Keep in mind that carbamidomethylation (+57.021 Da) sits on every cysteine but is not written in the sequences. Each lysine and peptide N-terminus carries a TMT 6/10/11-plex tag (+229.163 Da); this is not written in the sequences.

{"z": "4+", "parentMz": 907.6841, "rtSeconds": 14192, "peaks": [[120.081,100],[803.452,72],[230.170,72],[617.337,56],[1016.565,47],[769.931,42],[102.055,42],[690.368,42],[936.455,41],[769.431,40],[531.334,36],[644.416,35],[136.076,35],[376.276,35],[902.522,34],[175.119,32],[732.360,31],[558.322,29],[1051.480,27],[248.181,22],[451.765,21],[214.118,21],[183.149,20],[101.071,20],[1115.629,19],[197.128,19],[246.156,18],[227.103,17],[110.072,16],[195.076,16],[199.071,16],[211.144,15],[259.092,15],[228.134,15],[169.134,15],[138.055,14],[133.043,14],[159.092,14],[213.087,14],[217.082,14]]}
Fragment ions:
102.055  imm E
120.081  imm F
133.043  imm C(cam)
175.119  y1+
199.071  int. SE-H2O
214.118  int. VN
217.082  int. SE
228.134  int. LN
230.170  intact tag
246.156  y2+
259.092  int. EE
531.334  a3+
617.337  y7+
690.368  b4+
732.360  y8+
803.452  b5+
902.522  b6+
936.455  y10+
1016.565  b7+
1051.480  y11+
1115.629  b8+
Peptide candidates:
1. VTEMLVNVLNICSDDELGSEEDGFDGATAAAR: probable, 90%
Modified residues: only the fixed ones
Chemical formula: C148[13C]4H244N39[15N]O58S2
Mass error: +4.2 ppm
Intensity explained: 63%
Backbone bonds with an ion: 11 of 31
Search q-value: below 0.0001
Taxon: Mus musculus

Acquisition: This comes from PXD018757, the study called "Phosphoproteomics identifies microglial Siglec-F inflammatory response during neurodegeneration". Source species: Mus musculus. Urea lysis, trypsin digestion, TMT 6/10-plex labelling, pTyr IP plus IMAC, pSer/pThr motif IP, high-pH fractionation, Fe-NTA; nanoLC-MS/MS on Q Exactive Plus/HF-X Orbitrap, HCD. Experimental condition: method: TMT labelled, phosphopeptide enrichment, LC-MS/MS. The peptides result from digestion with trypsin. Peptides were fragmented with HCD.